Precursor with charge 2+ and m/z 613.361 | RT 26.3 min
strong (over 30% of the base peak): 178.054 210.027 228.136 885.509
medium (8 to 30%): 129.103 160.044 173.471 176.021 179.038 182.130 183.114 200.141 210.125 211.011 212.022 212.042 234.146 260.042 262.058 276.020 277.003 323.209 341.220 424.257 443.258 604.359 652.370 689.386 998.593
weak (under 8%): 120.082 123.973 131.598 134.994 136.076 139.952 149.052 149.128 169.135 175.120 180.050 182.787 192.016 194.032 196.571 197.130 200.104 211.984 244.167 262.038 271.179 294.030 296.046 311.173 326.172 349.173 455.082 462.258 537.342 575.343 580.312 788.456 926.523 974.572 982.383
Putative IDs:
1. QVIPVNLLDSK [99%]
Modified residues: none | Molecular formula: C55H96N14O17 | Calculated mass: 1224.7078 Da | Explained intensity: 40% | Backbone bonds with an ion: 8 of 10 | From protein: S-adenosylmethionine synthase (metK, Q1PUK4) | Residues: 213-223 | Measured neutral mass: 1224.707 Da
Marked peaks: 129.103 = y1-H2O; 200.141 = a2; 210.125 = b2-H2O; 228.136 = b2; 234.146 = y2; 311.173 = internal PVN; 323.209 = b3-H2O; 341.220 = b3; 349.173 = y3; 424.257 = internal IPVN; 443.258 = y8++; 462.258 = y4; 537.342 = b5; 575.343 = y5; 604.359 = precursor-H2O++; 652.370 = internal PVNLLD; 689.386 = y6; 788.456 = y7; 885.509 = y8; 974.572 = b9-H2O; 998.593 = y9

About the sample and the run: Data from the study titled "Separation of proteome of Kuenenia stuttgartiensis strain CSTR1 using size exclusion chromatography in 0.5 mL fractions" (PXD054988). Species sampled: Candidatus Kuenenia stuttgartensis. Sample details: run type: fraction series; strain: CSTR1; material: cell extract; extract: size exclusion fraction F17 (0.5 mL); fraction: F17. Proteolysis: trypsin. Run on Orbitrap Fusion, fragmented with HCD.